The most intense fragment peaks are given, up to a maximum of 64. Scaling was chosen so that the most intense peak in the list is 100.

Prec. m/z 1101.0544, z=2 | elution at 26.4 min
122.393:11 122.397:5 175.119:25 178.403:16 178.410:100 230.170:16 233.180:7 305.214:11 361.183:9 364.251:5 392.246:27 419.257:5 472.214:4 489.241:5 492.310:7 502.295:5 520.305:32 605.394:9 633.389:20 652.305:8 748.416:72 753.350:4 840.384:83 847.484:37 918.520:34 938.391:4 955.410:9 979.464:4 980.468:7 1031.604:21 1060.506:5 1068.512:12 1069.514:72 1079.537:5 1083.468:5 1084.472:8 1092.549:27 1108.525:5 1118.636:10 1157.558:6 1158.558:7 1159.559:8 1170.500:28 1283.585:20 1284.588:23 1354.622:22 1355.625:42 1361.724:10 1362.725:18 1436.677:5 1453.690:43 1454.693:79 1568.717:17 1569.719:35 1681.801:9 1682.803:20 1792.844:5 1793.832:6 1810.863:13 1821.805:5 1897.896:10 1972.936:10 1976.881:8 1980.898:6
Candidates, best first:
#1 [TMTpro]-SQIDVALSQDSTYQGER [0.99]
Theoretical neutral mass: 2200.0932 Da; Mass error: +0.5 ppm; Intensity explained: 54%; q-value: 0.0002; From protein: Regulator of nonsense transcripts 1 (UPF1, Q92900); Location: 1100-1116; Organism: Homo sapiens; Measured neutral mass: 2200.094 Da; Residues whose order the peaks leave open: G15-E16
Identified fragments:
m/z 175.119: y1
m/z 361.183: y3
m/z 489.241: y4
m/z 652.305: y5
m/z 753.350: y6
m/z 840.384: y7
m/z 955.410: y8
m/z 1083.468: y9
m/z 1170.500: y10
m/z 1283.585: y11
m/z 1354.622: y12
m/z 1453.690: y13
m/z 1568.717: y14
m/z 1681.801: y15
m/z 392.246: b1
m/z 520.305: b2
m/z 633.389: b3
m/z 748.416: b4
m/z 847.484: b5
m/z 918.520: b6
m/z 1031.604: b7
m/z 1118.636: b8
m/z 1361.724: b10
m/z 472.214: y4-NH3
m/z 938.391: y8-NH3
m/z 1792.844: y16-NH3
m/z 502.295: b2-H2O
m/z 364.251: a1
m/z 492.310: a2
m/z 605.394: a3
m/z 1092.549: precursor-NH3^2
m/z 305.214: intact tag
m/z 1284.588: y11 M+1
m/z 1793.832: y16-NH3 M+1

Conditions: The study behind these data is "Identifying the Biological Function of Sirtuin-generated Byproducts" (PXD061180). Source organism: Homo sapiens. The sample: strain: HCT116; material: cell lysate; extract: soluble fraction after 48-58 °C heat gradient; multiplexed treatments: water control, O-acetyl-ADP-ribose, ADP-ribose, nicotinamide, NAD, AMP (1 mM each). The protease used was trypsin. Instrument: Orbitrap Fusion Lumos; fragmentation: HCD.